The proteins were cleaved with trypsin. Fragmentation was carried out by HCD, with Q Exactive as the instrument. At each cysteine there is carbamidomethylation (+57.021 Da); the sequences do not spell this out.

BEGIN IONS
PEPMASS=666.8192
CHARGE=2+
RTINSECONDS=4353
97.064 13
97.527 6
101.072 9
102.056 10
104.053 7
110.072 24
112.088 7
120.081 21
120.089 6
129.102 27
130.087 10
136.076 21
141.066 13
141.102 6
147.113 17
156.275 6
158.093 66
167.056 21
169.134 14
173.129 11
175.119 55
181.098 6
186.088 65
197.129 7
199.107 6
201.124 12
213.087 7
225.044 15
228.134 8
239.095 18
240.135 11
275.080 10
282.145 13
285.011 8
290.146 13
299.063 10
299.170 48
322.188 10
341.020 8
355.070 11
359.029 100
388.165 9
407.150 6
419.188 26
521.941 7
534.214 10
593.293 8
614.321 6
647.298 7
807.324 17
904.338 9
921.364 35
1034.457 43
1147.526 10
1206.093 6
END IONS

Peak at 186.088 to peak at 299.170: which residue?
The spacing comes out at 113.082. That corresponds to leucine or isoleucine (L/I), residue mass 113.084.

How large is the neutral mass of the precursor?
Multiplying (m/z − 1.00728) by 2 gives a neutral mass of 1331.624 Da.

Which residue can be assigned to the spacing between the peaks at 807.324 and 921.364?
That is a gap of 114.040, so it matches asparagine (N) (residue mass 114.043).

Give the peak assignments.
102.056 immonium E; 112.088 immonium R-NH3; 158.093 a2; 175.119 y1; 186.088 b2; 228.134 internal-IN; 275.080 internal-NC; 282.145 b3-NH3; 290.146 y2; 299.170 b3; 388.165 internal-INC; 419.188 y3; 534.214 y4; 647.298 y5; 807.324 y6; 904.338 y7-NH3; 921.364 y7; 1034.457 y8; 1147.526 y9

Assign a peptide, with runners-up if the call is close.
NAIINCLDEDR
Posterior probability: 0.99
Lower-ranked matches: none